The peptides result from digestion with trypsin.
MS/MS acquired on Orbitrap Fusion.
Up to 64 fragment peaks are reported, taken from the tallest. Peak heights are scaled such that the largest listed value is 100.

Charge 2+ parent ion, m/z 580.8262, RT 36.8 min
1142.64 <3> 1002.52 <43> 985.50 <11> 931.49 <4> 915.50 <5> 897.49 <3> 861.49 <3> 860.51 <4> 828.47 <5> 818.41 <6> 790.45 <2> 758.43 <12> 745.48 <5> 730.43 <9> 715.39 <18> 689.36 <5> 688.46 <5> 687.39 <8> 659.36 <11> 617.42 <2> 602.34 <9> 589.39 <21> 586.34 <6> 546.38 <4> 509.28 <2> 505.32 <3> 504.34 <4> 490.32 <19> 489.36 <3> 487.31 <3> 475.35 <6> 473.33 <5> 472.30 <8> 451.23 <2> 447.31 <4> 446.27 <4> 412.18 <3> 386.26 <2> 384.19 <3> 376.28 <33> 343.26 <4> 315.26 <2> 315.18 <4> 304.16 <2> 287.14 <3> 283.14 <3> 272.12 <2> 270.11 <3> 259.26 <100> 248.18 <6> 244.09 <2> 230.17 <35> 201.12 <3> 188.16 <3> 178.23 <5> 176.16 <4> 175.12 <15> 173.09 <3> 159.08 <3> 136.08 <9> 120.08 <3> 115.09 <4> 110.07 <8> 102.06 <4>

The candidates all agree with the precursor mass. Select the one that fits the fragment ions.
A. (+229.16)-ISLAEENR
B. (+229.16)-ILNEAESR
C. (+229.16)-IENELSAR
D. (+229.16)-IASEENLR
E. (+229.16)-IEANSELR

Candidate C, (+229.16)-IENELSAR. The number of matched b and y ions is 3 for A, 3 for B, 10 for C, 3 for D and 5 for E.

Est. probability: 99%
Assignments:
| m/z | ion |
|---|---|
| 230.17 | whole tag |
| 715.39 | b4+ |
| 175.12 | y1+ |
| 687.39 | a4+ |
| 472.30 | b2+ |
| 818.41 | y7+ |
| 586.34 | b3+ |
| 915.50 | b6+ |
| 689.36 | y6+ |
| 828.47 | b5+ |
| 315.18 | y3-H2O+ |
| 446.27 | y4+ |
| 102.06 | imm E |
| 343.26 | b1+ |
| 897.49 | b6-H2O+ |
| 315.26 | a1+ |